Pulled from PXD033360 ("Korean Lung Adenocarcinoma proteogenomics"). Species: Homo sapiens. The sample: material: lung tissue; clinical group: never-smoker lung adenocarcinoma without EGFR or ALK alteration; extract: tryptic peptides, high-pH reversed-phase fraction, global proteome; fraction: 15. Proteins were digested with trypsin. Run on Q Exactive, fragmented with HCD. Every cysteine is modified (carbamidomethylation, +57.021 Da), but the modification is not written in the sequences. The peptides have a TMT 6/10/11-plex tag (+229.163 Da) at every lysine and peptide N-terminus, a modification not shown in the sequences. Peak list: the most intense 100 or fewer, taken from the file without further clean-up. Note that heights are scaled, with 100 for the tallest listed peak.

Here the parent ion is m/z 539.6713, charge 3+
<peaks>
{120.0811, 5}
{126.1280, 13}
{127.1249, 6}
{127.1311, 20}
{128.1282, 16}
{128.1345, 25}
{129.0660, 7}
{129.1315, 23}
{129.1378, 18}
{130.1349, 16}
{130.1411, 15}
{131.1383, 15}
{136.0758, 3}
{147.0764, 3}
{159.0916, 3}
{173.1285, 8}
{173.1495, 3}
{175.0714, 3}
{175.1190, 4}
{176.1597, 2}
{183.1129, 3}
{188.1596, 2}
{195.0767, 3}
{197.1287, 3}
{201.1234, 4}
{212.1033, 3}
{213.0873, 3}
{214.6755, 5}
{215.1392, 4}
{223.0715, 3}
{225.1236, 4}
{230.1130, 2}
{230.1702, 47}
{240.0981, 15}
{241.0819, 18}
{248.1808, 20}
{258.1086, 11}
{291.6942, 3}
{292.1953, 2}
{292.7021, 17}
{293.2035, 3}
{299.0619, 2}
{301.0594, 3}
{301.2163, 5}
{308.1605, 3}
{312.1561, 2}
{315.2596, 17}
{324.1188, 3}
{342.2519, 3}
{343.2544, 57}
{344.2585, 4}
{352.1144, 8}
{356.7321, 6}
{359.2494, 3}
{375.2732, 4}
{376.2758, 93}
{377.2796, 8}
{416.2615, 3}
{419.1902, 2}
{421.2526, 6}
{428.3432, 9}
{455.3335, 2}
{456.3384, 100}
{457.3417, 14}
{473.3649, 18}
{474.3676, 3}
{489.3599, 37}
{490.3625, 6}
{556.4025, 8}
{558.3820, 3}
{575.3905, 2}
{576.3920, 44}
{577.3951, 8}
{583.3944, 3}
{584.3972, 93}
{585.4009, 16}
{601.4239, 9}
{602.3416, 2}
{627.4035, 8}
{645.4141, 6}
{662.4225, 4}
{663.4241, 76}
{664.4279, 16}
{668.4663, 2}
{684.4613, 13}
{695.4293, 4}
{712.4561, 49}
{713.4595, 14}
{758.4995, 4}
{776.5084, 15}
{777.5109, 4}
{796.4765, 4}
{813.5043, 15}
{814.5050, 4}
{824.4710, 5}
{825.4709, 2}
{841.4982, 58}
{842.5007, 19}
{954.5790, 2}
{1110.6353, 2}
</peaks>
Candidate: LIQQELSSLK (99%)
PTMs: only the fixed ones; Precursor error: +0.4 ppm; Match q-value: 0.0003; From protein: AP-4 complex subunit epsilon-1 (AP4E1, Q9UPM8); Location: 55-64; Organism: Homo sapiens; Measured neutral mass: 1615.992 Da; Residues whose order the peaks leave open: none
Ions assigned: 456.34 b2, 584.40 b3, 376.28 y1, 663.42 y4, 841.50 b5, 343.25 b1, 712.46 b4, 230.17 cleaved tag, 576.39 y3, 489.36 y2, 128.13 reporter, 129.13 reporter, 127.13 reporter, 842.50 b5 isotope, 129.14 reporter, 315.26 a1, 664.43 y4 isotope, 585.40 b3 isotope, 128.13 reporter, 130.13 reporter, 240.10 internal QE-H2O, 776.51 y5, 130.14 reporter, 813.50 a5, 131.14 reporter, 457.34 b2 isotope, 713.46 b4 isotope, 126.13 reporter, 684.46 a4, 258.11 internal QE, 428.34 a2, 377.28 y1 isotope, 556.40 a3, 173.13 internal LS-CO, 577.40 y3 isotope, 645.41 y4-H2O, 127.12 reporter, 490.36 y2 isotope, 824.47 b5-NH3, 814.51 a5 isotope, 201.12 internal LS, 777.51 y5 isotope, 344.26 b1 isotope, 695.43 b4-NH3, 758.50 y5-H2O, 558.38 y3-H2O, 147.08 internal SS-CO, 175.07 internal SS, 359.25 y1-NH3, 183.11 internal LS-H2O, 954.58 b6, 1110.64 b8-H2O, 825.47 b5-NH3 isotope, 230.11 internal QE-CO